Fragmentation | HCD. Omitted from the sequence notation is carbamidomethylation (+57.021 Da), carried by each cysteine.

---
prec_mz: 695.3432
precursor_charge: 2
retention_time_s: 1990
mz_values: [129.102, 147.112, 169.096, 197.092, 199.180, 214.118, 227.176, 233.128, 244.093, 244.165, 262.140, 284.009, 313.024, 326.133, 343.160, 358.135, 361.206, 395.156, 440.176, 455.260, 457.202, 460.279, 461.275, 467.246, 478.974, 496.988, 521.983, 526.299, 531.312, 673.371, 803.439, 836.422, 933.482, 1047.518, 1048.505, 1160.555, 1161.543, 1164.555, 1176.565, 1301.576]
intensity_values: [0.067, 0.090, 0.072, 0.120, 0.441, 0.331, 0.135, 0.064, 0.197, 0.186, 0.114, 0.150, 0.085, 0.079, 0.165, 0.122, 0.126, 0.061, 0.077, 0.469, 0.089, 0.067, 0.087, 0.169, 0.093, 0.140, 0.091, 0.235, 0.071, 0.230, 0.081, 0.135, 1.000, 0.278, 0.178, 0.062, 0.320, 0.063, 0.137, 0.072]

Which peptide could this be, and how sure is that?
VNENPYFAPNPK
Confidence: 99%

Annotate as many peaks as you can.
y8 933.482; y4 455.260; b2 214.118; y9 1047.518; y5 526.299; y6 673.371; int. NE 244.093; y2 244.165; y8^2 467.246; b3 343.160; y10 1176.565; y7 836.422; int. NEN 358.135; b2-17 197.092; y1 147.112; b4 457.202; b3-17 326.133; b4-17 440.176; int. AP 169.096; y1-18 129.102

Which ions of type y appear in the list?
y1, y2, y4, y5, y6, y7, y8, y9 and y10.